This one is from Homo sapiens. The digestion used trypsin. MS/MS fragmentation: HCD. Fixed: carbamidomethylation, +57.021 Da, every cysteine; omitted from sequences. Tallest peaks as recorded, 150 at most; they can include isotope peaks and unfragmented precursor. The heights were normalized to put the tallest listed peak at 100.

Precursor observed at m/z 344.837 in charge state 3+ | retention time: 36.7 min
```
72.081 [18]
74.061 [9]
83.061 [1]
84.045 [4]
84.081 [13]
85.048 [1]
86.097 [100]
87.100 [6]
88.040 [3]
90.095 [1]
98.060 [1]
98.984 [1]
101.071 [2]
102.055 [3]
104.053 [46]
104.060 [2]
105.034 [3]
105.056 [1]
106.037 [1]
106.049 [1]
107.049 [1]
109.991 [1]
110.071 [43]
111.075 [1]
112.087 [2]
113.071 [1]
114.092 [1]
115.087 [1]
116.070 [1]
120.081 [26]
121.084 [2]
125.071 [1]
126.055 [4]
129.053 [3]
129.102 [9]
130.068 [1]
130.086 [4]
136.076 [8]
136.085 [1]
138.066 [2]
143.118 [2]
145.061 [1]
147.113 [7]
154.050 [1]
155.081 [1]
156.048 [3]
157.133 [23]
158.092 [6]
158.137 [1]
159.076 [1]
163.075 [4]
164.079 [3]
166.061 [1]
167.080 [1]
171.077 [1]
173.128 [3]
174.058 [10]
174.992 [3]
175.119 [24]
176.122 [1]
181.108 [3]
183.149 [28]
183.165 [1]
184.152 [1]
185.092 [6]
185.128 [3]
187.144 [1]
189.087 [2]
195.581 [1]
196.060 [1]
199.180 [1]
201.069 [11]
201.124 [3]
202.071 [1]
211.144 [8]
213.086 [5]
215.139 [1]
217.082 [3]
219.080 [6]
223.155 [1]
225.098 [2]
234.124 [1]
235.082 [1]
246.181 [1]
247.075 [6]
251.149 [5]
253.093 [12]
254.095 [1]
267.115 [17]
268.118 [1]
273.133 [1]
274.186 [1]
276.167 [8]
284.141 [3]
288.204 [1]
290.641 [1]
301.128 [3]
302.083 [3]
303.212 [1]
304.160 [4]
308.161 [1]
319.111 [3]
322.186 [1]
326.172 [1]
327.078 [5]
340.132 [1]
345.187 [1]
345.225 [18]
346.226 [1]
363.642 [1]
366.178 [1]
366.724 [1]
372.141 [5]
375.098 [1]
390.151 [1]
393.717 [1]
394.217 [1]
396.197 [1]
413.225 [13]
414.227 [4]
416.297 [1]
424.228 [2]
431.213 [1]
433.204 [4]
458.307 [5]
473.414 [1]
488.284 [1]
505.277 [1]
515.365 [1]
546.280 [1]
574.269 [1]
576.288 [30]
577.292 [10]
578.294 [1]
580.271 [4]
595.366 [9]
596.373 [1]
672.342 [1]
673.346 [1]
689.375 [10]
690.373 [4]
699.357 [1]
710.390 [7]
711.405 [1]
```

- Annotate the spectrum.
  175.119 (y1 +R), 276.167 (y2 +T), 413.225 (y3 +H), 576.288 (y4 +Y), 689.375 (y5 +I), 393.717 (y6²⁺ +P), 247.075 (b2 +MD), 158.092 (y1-NH3), 396.197 (y3-NH3), 672.342 (y5-NH3), 219.080 (a2), 183.149 (internal PI-CO), 185.092 (internal DP-CO), 211.144 (internal PI), 213.086 (internal DP), 273.133 (internal YH-CO), 301.128 (internal YH), 326.172 (internal DPI), 74.061 (Imm-T), 86.097 (Imm-L/I), 88.040 (Imm-D), 104.053 (Imm-M), 110.071 (Imm-H), 112.087 (Imm-R-NH3), 136.076 (Imm-Y), 87.100 (Imm-L/I 13C), 105.056 (Imm-M 13C), 111.075 (Imm-H 13C), 176.122 (y1 13C), 184.152 (internal PI-CO 13C), 394.217 (y6²⁺ 13C), 414.227 (y3 13C), 577.292 (y4 13C), 578.294 (y4 13C2), 690.373 (y5 13C)

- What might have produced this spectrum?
  MDPIYHTR [almost certain, 99%]

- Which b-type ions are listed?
  b2.